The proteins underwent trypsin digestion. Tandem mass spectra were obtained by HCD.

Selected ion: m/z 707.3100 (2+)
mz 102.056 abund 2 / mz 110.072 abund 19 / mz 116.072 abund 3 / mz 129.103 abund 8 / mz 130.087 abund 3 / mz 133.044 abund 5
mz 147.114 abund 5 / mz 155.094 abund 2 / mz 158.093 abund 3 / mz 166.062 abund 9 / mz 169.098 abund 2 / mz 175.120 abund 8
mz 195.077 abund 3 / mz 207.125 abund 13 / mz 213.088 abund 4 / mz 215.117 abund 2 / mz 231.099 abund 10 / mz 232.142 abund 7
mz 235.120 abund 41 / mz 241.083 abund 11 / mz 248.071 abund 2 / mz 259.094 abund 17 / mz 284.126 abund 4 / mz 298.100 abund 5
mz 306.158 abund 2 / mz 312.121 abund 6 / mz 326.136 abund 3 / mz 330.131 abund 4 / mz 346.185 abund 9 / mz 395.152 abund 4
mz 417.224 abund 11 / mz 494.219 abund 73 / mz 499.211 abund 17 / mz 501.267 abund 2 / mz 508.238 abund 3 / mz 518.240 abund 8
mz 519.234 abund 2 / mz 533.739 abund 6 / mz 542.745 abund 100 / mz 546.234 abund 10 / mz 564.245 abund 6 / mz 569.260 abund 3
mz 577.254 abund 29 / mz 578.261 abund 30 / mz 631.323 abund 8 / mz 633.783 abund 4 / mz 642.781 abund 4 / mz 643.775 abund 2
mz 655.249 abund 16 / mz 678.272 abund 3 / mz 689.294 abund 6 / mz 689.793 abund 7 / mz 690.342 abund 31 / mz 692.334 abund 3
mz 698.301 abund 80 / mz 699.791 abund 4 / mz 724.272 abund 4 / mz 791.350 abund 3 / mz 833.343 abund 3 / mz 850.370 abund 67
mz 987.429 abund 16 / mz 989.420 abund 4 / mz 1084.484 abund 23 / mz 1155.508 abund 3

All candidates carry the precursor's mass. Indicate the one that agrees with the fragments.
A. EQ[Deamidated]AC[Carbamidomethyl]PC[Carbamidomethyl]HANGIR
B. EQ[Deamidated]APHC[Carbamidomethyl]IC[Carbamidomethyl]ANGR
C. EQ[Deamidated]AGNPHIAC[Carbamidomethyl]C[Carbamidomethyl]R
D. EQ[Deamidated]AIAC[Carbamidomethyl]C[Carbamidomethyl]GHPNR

B = EQ[Deamidated]APHC[Carbamidomethyl]IC[Carbamidomethyl]ANGR. Matched b and y ions: 8 for A, 17 for B, 8 for C and 8 for D.

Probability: 0.99
Labelled peaks: 175.12 (y1); 232.14 (y2); 346.19 (y3); 417.22 (y4); 577.25 (y5); 690.34 (y6); 850.37 (y7); 987.43 (y8); 494.22 (y8++); 1084.48 (y9); 542.75 (y9++); 578.26 (y10++); 642.78 (y11++); 259.09 (b2); 330.13 (b3); 564.25 (b5); 724.27 (b6); 158.09 (y1-NH3); 215.12 (y2-NH3); 833.34 (y7-NH3); 241.08 (b2-H2O); 312.12 (b3-H2O); 546.23 (b5-H2O); 102.06 (a1); 231.10 (a2); 698.30 (precursor-H2O++); 169.10 (int. AP); 207.13 (int. PH-CO); 235.12 (int. PH); 298.10 (int. HC[Carbamidomethyl]); 306.16 (int. APH); 395.15 (int. PHC[Carbamidomethyl]); 508.24 (int. PHC[Carbamidomethyl]I); 110.07 (imm H); 133.04 (imm C(cam))